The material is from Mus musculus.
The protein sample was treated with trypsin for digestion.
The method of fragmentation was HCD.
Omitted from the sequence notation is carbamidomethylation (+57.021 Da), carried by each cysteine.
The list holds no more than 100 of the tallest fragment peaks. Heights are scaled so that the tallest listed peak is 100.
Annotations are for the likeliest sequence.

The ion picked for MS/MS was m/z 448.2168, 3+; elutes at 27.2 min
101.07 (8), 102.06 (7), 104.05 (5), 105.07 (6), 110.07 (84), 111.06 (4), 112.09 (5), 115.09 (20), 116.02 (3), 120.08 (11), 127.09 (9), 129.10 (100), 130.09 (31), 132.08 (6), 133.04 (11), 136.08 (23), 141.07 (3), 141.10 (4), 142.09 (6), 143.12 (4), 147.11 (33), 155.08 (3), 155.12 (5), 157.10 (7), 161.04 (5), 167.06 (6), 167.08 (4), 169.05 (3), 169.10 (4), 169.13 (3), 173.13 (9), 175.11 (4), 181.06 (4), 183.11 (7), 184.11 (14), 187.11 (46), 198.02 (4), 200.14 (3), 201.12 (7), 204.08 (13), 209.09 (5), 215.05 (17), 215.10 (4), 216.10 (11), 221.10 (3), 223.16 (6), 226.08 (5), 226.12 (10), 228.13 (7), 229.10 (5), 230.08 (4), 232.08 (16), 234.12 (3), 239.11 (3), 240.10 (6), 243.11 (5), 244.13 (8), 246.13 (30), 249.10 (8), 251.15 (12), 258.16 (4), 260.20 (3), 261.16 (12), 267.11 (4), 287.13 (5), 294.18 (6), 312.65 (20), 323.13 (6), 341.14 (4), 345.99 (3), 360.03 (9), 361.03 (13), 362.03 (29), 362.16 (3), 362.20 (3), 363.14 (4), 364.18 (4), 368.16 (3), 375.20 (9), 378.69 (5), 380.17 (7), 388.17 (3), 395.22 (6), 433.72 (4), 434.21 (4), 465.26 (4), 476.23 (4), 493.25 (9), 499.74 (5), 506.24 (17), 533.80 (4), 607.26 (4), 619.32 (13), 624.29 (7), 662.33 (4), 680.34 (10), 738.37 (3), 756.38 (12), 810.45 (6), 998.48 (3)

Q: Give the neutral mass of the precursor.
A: 1341.629 Da. Working: subtract the proton mass 1.00728 from the m/z, then multiply by 3.

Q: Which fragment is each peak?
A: 147.11: y1+ +K, 261.16: y2+ +N, 375.20: y3+ +N, 506.24: y4+ +M, 619.32: y5+ +L, 756.38: y6+ +H, 378.69: y6++, 998.48: y8+ +NQ, 499.74: y8++, 232.08: b2+ +AC, 129.10: y1-H2O+, 130.09: y1-NH3+, 244.13: y2-NH3+, 434.21: y7-NH3++, 204.08: a2+, 380.17: int(NQH), 388.17: int(CIN), 493.25: int(INQH), 101.07: Q immonium, 104.05: M immonium, 110.07: H immonium, 133.04: C(cam) immonium

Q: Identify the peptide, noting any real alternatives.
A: ACINQHLMNNK 99%

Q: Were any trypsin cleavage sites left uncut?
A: No site was missed.

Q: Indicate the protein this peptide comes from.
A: E3 ubiquitin-protein ligase RNF123 (Rnf123, Q5XPI3), residues 1276 to 1286.